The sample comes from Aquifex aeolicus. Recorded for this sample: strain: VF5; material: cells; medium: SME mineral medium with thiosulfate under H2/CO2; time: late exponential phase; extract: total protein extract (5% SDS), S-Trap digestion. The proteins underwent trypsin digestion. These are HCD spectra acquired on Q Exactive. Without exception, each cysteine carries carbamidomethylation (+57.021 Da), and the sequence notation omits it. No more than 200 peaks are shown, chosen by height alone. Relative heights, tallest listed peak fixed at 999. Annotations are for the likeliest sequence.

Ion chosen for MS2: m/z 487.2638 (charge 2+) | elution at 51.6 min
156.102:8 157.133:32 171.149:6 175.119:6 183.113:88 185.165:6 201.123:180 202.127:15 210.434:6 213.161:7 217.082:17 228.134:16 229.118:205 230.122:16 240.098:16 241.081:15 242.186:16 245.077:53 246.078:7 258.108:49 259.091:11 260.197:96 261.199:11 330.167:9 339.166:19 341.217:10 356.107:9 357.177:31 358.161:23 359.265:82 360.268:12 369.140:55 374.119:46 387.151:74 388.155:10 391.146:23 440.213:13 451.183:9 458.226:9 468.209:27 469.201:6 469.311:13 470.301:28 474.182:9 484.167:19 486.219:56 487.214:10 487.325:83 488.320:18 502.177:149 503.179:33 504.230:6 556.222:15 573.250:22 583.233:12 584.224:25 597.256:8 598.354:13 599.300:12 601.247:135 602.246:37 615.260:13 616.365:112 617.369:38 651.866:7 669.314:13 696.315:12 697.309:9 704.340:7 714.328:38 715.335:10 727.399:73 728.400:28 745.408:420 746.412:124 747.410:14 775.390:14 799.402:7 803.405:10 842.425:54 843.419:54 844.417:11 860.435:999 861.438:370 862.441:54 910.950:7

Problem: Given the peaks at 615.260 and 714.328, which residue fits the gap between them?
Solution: The step is 99.068; valine (V) has residue mass 99.068 and matches it.

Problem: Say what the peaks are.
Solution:
  260.197 y2
  359.265 y3
  616.365 y5
  745.408 y6
  860.435 y7
  229.118 b2
  358.161 b3
  615.260 b5
  714.328 b6
  242.186 y2-H2O
  469.311 y4-H2O
  470.301 y4-NH3
  598.354 y5-H2O
  727.399 y6-H2O
  842.425 y7-H2O
  597.256 b5-H2O
  696.315 b6-H2O
  697.309 b6-NH3
  201.123 a2
  330.167 a3
  185.165 internal VL-CO
  213.161 internal VL
  217.082 internal DE-CO
  228.134 internal QV
  240.098 internal EQ-H2O
  241.081 internal EE-H2O
  245.077 internal DE
  258.108 internal EQ
  259.091 internal EE
  339.166 internal EQV-H2O
  341.217 internal QVL
  356.107 internal DEE-H2O
  357.177 internal EQV
  369.140 internal EEQ-H2O
  374.119 internal DEE
  387.151 internal EEQ
  486.219 internal EEQV
  502.177 internal DEEQ
  202.127 a2 M+1
  230.122 b2 M+1
  246.078 internal DE M+1
  261.199 y2 M+1
  360.268 y3 M+1
  388.155 internal EEQ M+1
  503.179 internal DEEQ M+1
  617.369 y5 M+1
  715.335 b6 M+1
  728.400 y6-H2O M+1
  746.412 y6 M+1
  747.410 y6 M+2
  861.438 y7 M+1
  862.441 y7 M+2

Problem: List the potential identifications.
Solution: {"IDEEQVLK": "99%"}

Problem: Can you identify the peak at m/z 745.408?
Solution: It is y6 at m/z 745.408: the last 6 residues (EEQVLK), charge 1+.

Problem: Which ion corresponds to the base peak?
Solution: That peak, m/z 860.435, is y7: the last 7 residues (DEEQVLK), charge 1+.

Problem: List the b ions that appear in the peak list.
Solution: b2, b3, b5 and b6.